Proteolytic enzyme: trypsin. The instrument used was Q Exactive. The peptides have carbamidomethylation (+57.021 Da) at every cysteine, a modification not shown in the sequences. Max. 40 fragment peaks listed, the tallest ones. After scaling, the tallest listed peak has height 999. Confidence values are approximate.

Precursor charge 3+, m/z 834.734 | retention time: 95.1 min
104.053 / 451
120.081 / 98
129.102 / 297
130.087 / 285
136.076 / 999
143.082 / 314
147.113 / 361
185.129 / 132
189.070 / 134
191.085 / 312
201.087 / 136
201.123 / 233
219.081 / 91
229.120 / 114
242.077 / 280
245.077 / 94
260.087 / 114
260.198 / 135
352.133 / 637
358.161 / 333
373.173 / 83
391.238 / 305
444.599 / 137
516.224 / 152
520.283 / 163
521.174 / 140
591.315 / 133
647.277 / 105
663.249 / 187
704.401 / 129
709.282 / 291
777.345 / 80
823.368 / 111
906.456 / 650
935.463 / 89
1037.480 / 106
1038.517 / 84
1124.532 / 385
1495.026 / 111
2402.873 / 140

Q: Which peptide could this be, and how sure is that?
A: MGYIEDLIGSDALSMSDIAEMLK
Assignment confidence: secure, 99%

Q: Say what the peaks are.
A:
m/z 104.053: Imm-M
m/z 129.102: y1-H2O
m/z 130.087: y1-NH3
m/z 136.076: Imm-Y
m/z 147.113: y1
m/z 185.129: internal AL
m/z 189.070: b2
m/z 191.085: internal SM-CO
m/z 201.087: internal AE
m/z 201.123: internal LS
m/z 219.081: internal SM
m/z 229.120: internal DL
m/z 242.077: internal GSD-H2O
m/z 245.077: internal ED
m/z 260.087: internal GSD
m/z 260.198: y2
m/z 352.133: b3
m/z 358.161: internal IED
m/z 373.173: internal IGSD
m/z 391.238: y3
m/z 520.283: y4
m/z 591.315: y5
m/z 704.401: y6
m/z 709.282: b6
m/z 906.456: y8
m/z 935.463: b8
m/z 1124.532: y10

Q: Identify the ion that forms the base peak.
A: Peak at m/z 136.076, assigned Imm-Y: the immonium ion of tyrosine.

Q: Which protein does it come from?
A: CobQ/CobB/MinD/ParA nucleotide binding domain-containing protein (HMPREF9195_01538, A0AA87NQU1, Treponema medium), residues 329 to 351.

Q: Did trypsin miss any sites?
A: No site was missed.